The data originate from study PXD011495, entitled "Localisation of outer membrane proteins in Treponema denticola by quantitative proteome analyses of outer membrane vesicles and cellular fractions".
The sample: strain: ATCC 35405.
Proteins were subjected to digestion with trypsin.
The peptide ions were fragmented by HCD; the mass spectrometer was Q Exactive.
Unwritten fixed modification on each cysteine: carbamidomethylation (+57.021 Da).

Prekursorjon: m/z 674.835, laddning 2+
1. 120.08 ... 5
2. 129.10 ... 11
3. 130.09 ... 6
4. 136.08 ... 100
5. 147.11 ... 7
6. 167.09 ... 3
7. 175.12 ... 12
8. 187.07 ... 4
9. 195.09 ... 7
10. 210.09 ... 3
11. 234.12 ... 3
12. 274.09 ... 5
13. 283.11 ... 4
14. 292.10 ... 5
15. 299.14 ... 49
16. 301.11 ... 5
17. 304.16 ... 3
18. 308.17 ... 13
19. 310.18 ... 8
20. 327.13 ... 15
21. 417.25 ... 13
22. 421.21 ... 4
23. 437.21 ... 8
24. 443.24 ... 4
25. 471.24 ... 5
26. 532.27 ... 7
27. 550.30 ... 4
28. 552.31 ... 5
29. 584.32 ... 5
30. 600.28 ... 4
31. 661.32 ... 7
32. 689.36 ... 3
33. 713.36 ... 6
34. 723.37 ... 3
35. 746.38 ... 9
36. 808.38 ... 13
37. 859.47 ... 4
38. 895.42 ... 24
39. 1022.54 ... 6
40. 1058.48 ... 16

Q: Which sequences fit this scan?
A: YYYLGHLEYK 99%

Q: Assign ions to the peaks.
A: 136.08 imm. Y, 299.14 a2, 327.13 b2, 308.17 internal LGH, 129.10 y1-H2O, 746.38 y6, 310.18 y2, 437.21 internal GHLE, 147.11 y1, 195.09 internal GH, 1022.54 y8, 130.09 y1-NH3, 552.31 y4, 471.24 internal YLGH, 859.47 y7, 421.21 y3-H2O, 689.36 y5, 167.09 internal GH-CO
Looks chimeric with: GSM(ox)YSFEDIER, 2+, precursor 675.29. Ions: 175.12 y1, 292.10 b3, 304.16 y2, 417.25 y3, 532.27 y4, 661.32 y5, 808.38 y6, 895.42 y7, 1058.48 y8